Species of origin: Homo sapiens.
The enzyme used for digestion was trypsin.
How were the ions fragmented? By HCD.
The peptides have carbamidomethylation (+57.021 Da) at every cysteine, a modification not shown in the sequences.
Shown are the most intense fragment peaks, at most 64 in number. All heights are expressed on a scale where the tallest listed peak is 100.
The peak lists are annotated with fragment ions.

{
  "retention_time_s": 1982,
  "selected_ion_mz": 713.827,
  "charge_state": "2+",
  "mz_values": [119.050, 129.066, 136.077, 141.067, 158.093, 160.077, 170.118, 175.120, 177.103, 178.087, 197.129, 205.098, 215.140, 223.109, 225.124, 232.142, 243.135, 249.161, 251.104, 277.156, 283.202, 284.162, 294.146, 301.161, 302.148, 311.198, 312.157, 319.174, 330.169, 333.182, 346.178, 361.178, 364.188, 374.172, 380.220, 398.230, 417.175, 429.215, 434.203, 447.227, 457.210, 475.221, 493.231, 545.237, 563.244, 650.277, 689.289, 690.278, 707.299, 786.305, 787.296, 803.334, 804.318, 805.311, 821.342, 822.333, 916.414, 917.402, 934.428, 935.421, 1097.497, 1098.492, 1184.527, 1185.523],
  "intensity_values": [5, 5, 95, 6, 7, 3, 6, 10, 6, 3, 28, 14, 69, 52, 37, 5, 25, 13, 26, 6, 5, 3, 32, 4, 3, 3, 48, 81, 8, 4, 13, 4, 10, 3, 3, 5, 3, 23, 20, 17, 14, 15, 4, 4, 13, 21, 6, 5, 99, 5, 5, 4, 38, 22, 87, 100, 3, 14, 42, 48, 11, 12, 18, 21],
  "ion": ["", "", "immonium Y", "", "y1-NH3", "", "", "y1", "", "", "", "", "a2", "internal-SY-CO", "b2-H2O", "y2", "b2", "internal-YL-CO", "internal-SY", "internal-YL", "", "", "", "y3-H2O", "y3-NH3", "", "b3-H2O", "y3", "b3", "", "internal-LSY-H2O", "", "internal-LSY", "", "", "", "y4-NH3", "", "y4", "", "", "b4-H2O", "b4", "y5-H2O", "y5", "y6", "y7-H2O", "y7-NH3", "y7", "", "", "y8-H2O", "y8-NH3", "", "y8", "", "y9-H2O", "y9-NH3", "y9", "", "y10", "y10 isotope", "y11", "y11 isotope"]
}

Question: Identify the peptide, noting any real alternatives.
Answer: ELSYLNGSEDSGR (99%)

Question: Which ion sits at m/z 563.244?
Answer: The annotation at m/z 563.244 is y5, which stands for the last 5 residues (EDSGR), charge 1+.

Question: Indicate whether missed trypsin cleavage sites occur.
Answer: It has none.